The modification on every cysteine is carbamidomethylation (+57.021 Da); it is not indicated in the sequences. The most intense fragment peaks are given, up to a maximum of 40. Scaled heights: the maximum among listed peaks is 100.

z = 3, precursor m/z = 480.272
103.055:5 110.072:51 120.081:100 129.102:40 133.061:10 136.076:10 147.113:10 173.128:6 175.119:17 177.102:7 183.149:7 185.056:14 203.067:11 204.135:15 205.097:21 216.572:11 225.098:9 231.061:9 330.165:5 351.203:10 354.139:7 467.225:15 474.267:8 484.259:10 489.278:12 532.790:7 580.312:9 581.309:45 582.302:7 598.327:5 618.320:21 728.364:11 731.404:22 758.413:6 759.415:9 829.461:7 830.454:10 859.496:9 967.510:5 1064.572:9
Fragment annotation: 110.072 = immonium H, 175.119 = y1, 225.098 = b2, 330.165 = internal SEI, 354.139 = b3, 467.225 = b4, 474.267 = p-18^3+, 489.278 = y4, 532.790 = b9^2+, 580.312 = b5, 618.320 = y5, 731.404 = y6, 859.496 = y7, 1064.572 = b9
Leading candidate: HSEIIKLENSIR
Certainty: 99%
Modified residues: none | Molecular formula: C62H107N19O20 | Explained intensity: 33% | Bonds covered: 9 of 11 | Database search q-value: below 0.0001 | From protein: Syntaxin-1A (STX1A, Q16623) | Location: 199-210 | Precursor neutral mass: 1437.794 Da

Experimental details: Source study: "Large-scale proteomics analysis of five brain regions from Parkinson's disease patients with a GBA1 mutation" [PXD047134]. Derived from Homo sapiens. Recorded for this sample: material: brain tissue; clinical group: idiopathic Parkinson's disease. Protease used: trypsin. Fragment spectra were generated by HCD and measured on Q Exactive HF.